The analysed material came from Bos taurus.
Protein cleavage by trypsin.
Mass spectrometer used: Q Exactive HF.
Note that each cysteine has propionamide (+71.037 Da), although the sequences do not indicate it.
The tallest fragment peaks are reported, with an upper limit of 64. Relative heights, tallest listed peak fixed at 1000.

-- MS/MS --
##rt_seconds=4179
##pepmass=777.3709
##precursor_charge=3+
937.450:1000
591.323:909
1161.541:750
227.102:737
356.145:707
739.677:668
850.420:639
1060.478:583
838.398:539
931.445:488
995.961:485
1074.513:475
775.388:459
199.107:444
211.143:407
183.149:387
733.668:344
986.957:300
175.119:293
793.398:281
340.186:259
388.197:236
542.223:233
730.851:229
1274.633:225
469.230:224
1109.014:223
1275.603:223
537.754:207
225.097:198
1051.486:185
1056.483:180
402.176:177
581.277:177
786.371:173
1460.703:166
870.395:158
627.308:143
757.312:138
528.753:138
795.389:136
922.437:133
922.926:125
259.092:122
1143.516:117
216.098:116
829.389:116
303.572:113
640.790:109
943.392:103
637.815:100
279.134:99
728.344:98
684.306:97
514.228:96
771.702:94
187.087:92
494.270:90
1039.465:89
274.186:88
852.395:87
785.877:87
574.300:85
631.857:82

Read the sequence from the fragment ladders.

Neutral precursor mass: 2329.091 Da, from m/z 777.3709 at charge 3+.

y-ion series, C-terminus onward, starting at 19.018 (water plus a proton):
y1 175.119: +156.101 = R
y2 274.186: +99.067 = V
y4 494.270: +220.084 = possibly G + Y (order not shown)
y5 591.323: +97.053 = P
y ion 793.398: +202.075 = possibly A + M, or D + S (order not shown)
y ion 850.420: +57.022 = G
y ion 937.450: +87.030 = S
y ion 1074.513: +137.063 = H
y ion 1161.541: +87.028 = S
y ion 1274.633: +113.092 = L/I
y ion 1460.703: +186.070 = W
Remainder from the last y ion to MH+: 869.40 = a gap (residues unknown)

b series, N-terminal residue first, counted from a proton (1.007):
b2 211.143: +210.136 = possibly L/I + P (order not shown)
b3 340.186: +129.043 = E
b4 469.230: +129.044 = E
b ion 870.395: +401.165 = a gap (residues unknown)
b ion 1056.483: +186.088 = W

From these steps alone: {210.136}EE{401.165}WLSHSG{202.075}P{220.084}VR. Read L as L or I.

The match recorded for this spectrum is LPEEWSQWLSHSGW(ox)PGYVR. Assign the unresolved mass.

LP weighs 210.137, for the gap of 210.136.
WSQ weighs 401.170, for the gap of 401.165.
W(ox) weighs 202.074, for the gap of 202.075.
GY weighs 220.085, for the gap of 220.084.
Calculated mass 2329.092 Da; observed 2329.091 Da.

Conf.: highly likely, 90%
Peak identities: 937.450 -> y8+ | 591.323 -> y5+ | 1161.541 -> y10+ | 227.102 -> int. PE | 356.145 -> int. PEE | 739.677 -> y18+++ | 850.420 -> y7+ | 1060.478 -> y17++ | 838.398 -> y14++ | 931.445 -> y15++ | 995.961 -> y16++ | 1074.513 -> y9+ | 199.107 -> int. PE-CO | 211.143 -> b2+ | 183.149 -> a2+ | 986.957 -> y16-H2O++ | 175.119 -> y1+ | 793.398 -> y6+ | 340.186 -> b3+ | 542.223 -> int. PEEW | 730.851 -> y12++ | 1274.633 -> y11+ | 469.230 -> b4+ | 1109.014 -> y18++ | 537.754 -> y9++ | 225.097 -> int. SH | 1051.486 -> y17-H2O++ | 1056.483 -> b8+ | 402.176 -> int. WSQ | 581.277 -> y10++ | 786.371 -> y13-NH3++ | 1460.703 -> y12+ | 870.395 -> b7+ | 757.312 -> int. PEEWSQ | 528.753 -> y9-H2O++ | 922.437 -> y15-H2O++ | 922.926 -> y15-NH3++ | 259.092 -> int. EE | 1143.516 -> y10-H2O+ | 216.098 -> int. SQ | 829.389 -> y14-H2O++ | 637.815 -> y11++ | 771.702 -> precursor-NH3+++ | 494.270 -> y4+ | 1039.465 -> b8-NH3+ | 274.186 -> y2+ | 852.395 -> b7-H2O+ | 785.877 -> y13-H2O++ | 574.300 -> y5-NH3+